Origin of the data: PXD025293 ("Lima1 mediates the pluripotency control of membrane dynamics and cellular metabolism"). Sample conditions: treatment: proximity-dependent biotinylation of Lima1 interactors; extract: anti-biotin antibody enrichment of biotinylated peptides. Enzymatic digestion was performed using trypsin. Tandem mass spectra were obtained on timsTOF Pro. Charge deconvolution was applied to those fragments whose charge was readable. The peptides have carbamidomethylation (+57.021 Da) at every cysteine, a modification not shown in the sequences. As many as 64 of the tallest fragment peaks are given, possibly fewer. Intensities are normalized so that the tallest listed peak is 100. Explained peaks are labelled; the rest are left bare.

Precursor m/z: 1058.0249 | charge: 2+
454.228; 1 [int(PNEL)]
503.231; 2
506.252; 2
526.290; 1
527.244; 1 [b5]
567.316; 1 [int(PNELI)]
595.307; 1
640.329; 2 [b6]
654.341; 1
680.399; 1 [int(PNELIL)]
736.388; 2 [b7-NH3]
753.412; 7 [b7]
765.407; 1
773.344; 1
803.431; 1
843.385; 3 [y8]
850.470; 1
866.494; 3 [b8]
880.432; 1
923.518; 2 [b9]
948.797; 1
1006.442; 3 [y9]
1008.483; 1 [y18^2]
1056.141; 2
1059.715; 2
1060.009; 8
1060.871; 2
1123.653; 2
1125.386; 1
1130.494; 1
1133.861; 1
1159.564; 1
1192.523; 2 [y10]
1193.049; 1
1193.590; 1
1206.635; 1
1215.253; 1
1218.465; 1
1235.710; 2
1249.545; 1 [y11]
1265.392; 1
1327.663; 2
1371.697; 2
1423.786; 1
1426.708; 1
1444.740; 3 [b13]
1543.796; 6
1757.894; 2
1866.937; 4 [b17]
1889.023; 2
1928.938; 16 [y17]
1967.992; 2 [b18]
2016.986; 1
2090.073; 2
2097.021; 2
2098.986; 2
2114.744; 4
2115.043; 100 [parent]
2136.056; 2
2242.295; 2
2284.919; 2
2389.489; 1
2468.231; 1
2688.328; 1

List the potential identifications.
VSPNELILGWYATGHDITE
Probability correct: 0.99

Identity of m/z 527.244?
The ion b5 gives the peak at m/z 527.244; it corresponds to the first 5 residues (VSPNE), charge 1+.

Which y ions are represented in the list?
y8, y9, y10, y11, y17 and y18.